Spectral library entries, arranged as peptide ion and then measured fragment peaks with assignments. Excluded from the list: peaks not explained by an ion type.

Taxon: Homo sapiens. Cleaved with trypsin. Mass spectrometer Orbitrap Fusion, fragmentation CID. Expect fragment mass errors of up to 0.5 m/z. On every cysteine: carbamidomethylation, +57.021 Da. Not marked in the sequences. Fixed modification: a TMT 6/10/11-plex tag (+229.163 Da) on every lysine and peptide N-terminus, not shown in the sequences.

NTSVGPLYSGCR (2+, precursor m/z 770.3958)
(898.26 56) b_7
(852.21 59) y_7
(755.31 32) y_6
(688.29 87) b_5
(642.25 31) y_5
(632.35 48) b_4 M+1
(631.32 97) b_4
(613.23 37) b_4-H2O
(603.38 41) a_4
(532.24 100) b_3
(514.26 44) b_3-H2O
(479.18 36) y_4
(462.15 30) y_4-NH3
(445.27 53) b_2
(417.25 32) a_2
(344.23 70) b_1
P(correct): 0.99

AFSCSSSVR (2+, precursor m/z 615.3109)
(956.35 27) b_7
(929.42 39) y_8
(782.36 28) y_7 or b_5
(606.55 100) precursor-H2O++
(420.30 6) a_2
(301.21 16) b_1
(273.22 8) a_1
P(correct): 0.98

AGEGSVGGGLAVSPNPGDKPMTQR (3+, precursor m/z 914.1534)
(1752.91 17) b_18 M+1
(1751.94 29) b_18
(1482.66 7) b_15
(1470.64 6) y_11 M+1
(1469.78 20) y_11
(1272.36 7) b_13 M+1
(1271.34 15) b_13
(1259.31 5) y_9 M+1
(1258.37 15) y_9
(1184.35 15) b_12
(1127.52 17) y_21++
(1085.51 28) b_11
(1054.91 17) b_19++
(1015.42 6) b_10 M+1
(1014.29 12) b_10
(1005.78 7) y_18++
(989.27 16) y_6
(901.14 18) b_9
(864.13 6) y_14++
(844.10 8) b_8
(828.18 7) y_13++
(787.32 6) b_7
(778.84 24) y_12++
(735.48 29) y_11++
(731.18 6) b_6 M+1
(730.19 10) b_6
(632.21 14) y_5
(631.16 6) b_5
(629.85 21) y_9++
(495.44 100) y_6++
(487.23 8) b_3
P(correct): 0.99